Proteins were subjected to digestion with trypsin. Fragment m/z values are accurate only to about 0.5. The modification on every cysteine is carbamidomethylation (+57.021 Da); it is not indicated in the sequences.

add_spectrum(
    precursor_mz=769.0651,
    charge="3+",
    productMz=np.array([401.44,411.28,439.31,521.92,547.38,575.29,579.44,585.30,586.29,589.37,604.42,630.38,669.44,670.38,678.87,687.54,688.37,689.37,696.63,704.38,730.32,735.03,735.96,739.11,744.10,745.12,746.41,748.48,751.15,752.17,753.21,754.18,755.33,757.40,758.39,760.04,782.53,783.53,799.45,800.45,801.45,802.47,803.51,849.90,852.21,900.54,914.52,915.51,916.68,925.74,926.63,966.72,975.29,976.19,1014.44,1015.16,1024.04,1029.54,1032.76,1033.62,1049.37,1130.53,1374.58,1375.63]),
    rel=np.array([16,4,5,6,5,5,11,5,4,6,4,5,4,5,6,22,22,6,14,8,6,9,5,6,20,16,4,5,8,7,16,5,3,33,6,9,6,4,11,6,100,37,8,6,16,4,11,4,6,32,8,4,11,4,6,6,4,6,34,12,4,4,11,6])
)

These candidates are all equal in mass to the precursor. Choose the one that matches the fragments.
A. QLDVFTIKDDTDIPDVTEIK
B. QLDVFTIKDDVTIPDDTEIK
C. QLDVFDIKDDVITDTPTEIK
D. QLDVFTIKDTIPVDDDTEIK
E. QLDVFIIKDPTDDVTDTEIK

Pick A, QLDVFTIKDDTDIPDVTEIK. Matched b and y fragment ions: 14 for A, 10 for B, 7 for C, 8 for D and 8 for E.

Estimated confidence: confident
What each peak is:
401.44,y7^2
439.31,b4-NH3
579.44,b10-H2O^2
585.30,b5-H2O
589.37,y5
696.63,b12^2
744.10,b13-H2O^2
753.21,b13^2
799.45,b7-H2O
801.45,y7 or y14^2
852.21,y15^2
914.52,y8
915.51,y8 M+1
925.74,y16^2
975.29,y17^2
1029.54,y9
1032.76,y18^2
1130.53,y10
1374.58,b12-NH3
1375.63,b12-NH3 M+1